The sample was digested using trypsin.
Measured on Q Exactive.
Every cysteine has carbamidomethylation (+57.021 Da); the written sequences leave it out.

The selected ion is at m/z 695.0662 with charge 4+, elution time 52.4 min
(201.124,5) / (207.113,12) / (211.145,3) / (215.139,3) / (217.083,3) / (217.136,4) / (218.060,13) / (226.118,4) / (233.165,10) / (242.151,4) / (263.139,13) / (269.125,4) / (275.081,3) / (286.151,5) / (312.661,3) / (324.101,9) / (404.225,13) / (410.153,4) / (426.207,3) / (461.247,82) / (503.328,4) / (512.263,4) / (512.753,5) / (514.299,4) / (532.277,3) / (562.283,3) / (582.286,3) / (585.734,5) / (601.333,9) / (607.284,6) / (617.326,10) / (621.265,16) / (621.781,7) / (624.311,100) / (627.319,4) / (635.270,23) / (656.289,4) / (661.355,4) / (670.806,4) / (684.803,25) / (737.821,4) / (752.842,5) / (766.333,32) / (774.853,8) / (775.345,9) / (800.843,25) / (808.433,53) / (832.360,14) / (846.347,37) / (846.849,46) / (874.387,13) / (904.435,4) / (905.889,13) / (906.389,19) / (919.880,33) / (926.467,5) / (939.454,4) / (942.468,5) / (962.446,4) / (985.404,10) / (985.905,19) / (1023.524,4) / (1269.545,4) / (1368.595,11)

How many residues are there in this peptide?
A total of 23 residues.

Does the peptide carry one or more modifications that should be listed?
The answer is no.

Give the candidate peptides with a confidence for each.
GCGYGCQLHHVVYCFMIAYGTQR 99%

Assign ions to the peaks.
[(218.060, "b2"), (242.151, "internal-QL"), (263.139, "internal-VY"), (275.081, "b3"), (286.151, "y2-NH3"), (312.661, "y5++"), (324.101, "internal-YC"), (404.225, "y3"), (461.247, "y4"), (582.286, "y14+++"), (585.734, "b10++"), (607.284, "y5-NH3"), (624.311, "y5"), (635.270, "b11++"), (684.803, "b12++"), (766.333, "b13++"), (808.433, "y7"), (846.347, "b14++"), (846.849, "b14++ isotope"), (919.880, "b15++"), (985.404, "b16++"), (985.905, "b16++ isotope"), (1368.595, "b12")]

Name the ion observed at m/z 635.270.
The ion at m/z 635.270 is b11++, corresponding to the first 11 residues (GCGYGCQLHHV), charge 2+.

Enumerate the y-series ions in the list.
y3, y4, y5, y7 and y14.

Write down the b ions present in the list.
b2, b3, b10, b11, b12, b13, b14, b15 and b16.

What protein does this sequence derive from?
Alpha-(1,6)-fucosyltransferase (Fut8, Q9WTS2), residues 217 to 239.